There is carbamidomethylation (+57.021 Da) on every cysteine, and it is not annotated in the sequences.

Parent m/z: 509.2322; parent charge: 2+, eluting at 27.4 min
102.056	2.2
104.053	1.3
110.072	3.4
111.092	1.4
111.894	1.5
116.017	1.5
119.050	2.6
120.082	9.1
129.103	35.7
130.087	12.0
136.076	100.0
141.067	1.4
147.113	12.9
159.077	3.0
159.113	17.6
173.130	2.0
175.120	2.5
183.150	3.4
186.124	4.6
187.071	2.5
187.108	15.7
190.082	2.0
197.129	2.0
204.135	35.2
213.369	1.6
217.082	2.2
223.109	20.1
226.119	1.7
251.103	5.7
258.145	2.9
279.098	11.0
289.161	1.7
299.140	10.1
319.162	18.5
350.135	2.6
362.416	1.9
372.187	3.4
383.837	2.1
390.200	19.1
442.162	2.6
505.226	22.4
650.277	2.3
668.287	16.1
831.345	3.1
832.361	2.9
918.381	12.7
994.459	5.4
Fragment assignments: y1-H2O at 129.103; y1-NH3 at 130.087; Imm-Y at 136.076; y1 at 147.113; int DA-CO at 159.077; a2 at 159.113; y2-H2O at 186.124; int DA at 187.071; b2 at 187.108; y2 at 204.135; int SY-CO at 223.109; int SY at 251.103; int YD at 279.098; y3 at 319.162; int YDA at 350.135; y4-H2O at 372.187; y4 at 390.200; int YYD at 442.162; y5 at 505.226; y6-H2O at 650.277; y6 at 668.287; y7 at 831.345; y8 at 918.381
Proposed peptides:
#1 VSYYDADGK	0.99
Modifications: none; Chemical formula: C45H64N10O17; Precursor error: +4.7 ppm; Matched intensity: 85%; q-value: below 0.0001

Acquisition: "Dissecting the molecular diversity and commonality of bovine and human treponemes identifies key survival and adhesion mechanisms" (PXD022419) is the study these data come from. Conditions of this sample: material: cell pellet. The protein sample was treated with trypsin for digestion. The mass spectrometer was Q Exactive.